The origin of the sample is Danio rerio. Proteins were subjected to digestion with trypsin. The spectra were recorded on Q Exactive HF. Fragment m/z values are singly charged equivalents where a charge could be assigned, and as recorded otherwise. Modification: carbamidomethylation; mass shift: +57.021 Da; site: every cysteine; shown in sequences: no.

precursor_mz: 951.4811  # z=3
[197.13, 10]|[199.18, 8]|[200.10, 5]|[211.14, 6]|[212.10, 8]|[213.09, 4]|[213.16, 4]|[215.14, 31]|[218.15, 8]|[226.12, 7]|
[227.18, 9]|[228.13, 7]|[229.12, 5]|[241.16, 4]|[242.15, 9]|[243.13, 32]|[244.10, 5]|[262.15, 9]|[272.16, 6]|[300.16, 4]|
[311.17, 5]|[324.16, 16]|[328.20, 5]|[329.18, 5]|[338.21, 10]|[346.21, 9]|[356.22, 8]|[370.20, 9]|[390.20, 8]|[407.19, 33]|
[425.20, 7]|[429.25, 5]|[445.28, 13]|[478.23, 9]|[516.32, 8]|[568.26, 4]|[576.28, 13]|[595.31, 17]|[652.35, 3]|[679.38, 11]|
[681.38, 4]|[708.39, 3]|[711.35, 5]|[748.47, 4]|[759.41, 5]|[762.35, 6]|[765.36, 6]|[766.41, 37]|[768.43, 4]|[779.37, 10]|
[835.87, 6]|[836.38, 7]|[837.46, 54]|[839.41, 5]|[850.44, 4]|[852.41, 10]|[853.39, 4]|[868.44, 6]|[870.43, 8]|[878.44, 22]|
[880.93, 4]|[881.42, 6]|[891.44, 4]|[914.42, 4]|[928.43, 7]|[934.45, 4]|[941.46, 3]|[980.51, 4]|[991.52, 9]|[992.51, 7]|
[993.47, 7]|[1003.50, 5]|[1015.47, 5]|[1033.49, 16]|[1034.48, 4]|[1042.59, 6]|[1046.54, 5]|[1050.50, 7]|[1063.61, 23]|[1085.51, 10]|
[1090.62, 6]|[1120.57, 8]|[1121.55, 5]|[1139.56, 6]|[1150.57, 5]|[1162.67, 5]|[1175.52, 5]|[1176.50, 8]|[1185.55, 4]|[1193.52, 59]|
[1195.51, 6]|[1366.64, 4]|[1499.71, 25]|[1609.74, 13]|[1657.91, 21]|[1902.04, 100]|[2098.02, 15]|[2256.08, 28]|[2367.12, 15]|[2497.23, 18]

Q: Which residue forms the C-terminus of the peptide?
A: K = lysine.

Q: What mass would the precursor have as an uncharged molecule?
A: 2851.421 Da, found by subtracting 1.00728 from the m/z and multiplying the difference by 3.

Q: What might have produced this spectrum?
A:
* EIILQSALEIDQPDHFLQWWNEK (prob. 99%)

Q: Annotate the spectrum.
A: a2+ at 215.14 | b2+ at 243.13 | SAL internal at 272.16 | LQS-H2O internal at 311.17 | LQS internal at 329.18 | b3-H2O+ at 338.21 | b3+ at 356.22 | y3+ at 390.20 | y4+ at 576.28 | y5+ at 762.35 | y14++ at 928.43 | b9-NH3+ at 980.51 | y7+ at 1003.50 | y8+ at 1150.57 | y11+ at 1499.71 | y12-H2O+ at 1609.74 | y16+ at 2098.02 | y18+ at 2256.08 | y19-NH3+ at 2367.12 | y20+ at 2497.23